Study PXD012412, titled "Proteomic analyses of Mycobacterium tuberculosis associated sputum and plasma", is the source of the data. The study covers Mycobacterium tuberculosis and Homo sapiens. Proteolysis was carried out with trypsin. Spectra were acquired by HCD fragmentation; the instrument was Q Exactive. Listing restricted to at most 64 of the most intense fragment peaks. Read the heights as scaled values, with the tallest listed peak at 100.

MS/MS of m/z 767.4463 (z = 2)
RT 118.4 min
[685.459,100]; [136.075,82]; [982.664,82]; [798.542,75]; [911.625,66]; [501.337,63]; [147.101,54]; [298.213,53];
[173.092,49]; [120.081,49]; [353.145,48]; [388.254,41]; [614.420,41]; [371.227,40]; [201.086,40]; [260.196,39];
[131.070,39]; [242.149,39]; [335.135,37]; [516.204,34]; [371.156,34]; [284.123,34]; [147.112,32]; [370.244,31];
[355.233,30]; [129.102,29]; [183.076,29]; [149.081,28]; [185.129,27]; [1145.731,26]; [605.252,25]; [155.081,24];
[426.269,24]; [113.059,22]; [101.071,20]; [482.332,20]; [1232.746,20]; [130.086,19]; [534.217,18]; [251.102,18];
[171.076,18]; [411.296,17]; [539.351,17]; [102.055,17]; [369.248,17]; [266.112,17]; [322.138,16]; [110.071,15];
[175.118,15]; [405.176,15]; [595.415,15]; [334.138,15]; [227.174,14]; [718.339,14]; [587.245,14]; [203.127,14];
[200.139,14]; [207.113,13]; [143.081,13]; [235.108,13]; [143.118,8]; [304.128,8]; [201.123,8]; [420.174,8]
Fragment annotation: [(147.112, "y1"), (260.196, "y2"), (388.254, "y3"), (501.337, "y4"), (614.420, "y5"), (685.459, "y6"), (798.542, "y7"), (911.625, "y8"), (982.664, "y9"), (1145.731, "y10"), (1232.746, "y11"), (201.086, "b2"), (129.102, "y1-18"), (130.086, "y1-17"), (370.244, "y3-18"), (371.227, "y3-17"), (183.076, "b2-18"), (284.123, "b3-18"), (371.156, "b4-18"), (534.217, "b5-18"), (605.252, "b6-18"), (718.339, "b7-18"), (102.055, "a1"), (173.092, "a2"), (185.129, "internal AL"), (207.113, "internal YA-28"), (227.174, "internal LL"), (235.108, "internal YA"), (242.149, "internal LQ"), (251.102, "internal SY"), (298.213, "internal ALL"), (304.128, "internal SYA-18"), (322.138, "internal SYA"), (355.233, "internal LLQ"), (369.248, "internal ALLA"), (411.296, "internal LLAL"), (426.269, "internal ALLQ"), (101.071, "Imm-Q"), (136.075, "Imm-Y")]
Shortlist:
* EATSYALLALLQLK: very high, 99%
Error: -2.2 ppm; Intensity explained: 71%; Cleavages seen: 12 of 13; Order not fixed by the main ion series: E1-A2